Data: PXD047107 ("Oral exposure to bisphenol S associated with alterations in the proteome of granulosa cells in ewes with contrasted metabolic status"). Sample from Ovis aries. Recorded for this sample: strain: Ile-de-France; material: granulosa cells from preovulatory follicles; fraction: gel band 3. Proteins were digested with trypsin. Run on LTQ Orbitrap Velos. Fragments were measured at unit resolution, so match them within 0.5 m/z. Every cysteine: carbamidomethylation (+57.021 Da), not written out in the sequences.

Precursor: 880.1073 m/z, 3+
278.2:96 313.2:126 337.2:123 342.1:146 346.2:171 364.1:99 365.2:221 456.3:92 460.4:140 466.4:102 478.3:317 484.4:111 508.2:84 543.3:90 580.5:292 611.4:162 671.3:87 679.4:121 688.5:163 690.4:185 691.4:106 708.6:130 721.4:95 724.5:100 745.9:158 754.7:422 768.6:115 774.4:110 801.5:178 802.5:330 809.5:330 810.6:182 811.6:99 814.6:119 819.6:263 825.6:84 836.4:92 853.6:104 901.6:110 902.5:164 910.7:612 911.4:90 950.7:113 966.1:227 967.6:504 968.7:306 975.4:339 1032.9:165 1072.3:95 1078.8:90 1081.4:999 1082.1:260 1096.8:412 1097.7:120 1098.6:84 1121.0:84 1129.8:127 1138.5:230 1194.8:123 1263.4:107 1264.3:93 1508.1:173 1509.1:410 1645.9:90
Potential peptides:
1) ISYNPDEPSKPSNIESATKNYKR | almost certain, 99%
Modified residues: none; Elemental formula: C114H180N32O40; Calculated monoisotopic mass: 2637.3035 Da; Mass error: -1.3 ppm; Share of listed intensity explained: 63%; Order taken from the database: S2-Y3, P8-K10, P11-I14, S16-A17, Y21-R23
Peak identities: 466.4 (y3) | 580.5 (y4) | 708.6 (y5) | 809.5 (y6) | 967.6 (y8) | 484.4 (y8++) | 1096.8 (y9) | 754.7 (y13++) | 910.7 (y16++) | 975.4 (y17++) | 1032.9 (y18++) | 1081.4 (y19++) | 721.4 (y19+++) | 1138.5 (y20++) | 1263.4 (y22++) | 364.1 (b3) | 478.3 (b4) | 690.4 (b6) | 819.6 (b7) | 836.4 (b15++) | 950.7 (y8-NH3) | 1072.3 (y19-H2O++) | 460.4 (b4-H2O) | 801.5 (b7-H2O) | 802.5 (b7-NH3) | 966.1 (b18++ or y17-H2O++) | 691.4 (b6 isotope) | 810.6 (y6 isotope) | 968.7 (y8 isotope) | 1097.7 (y9 isotope)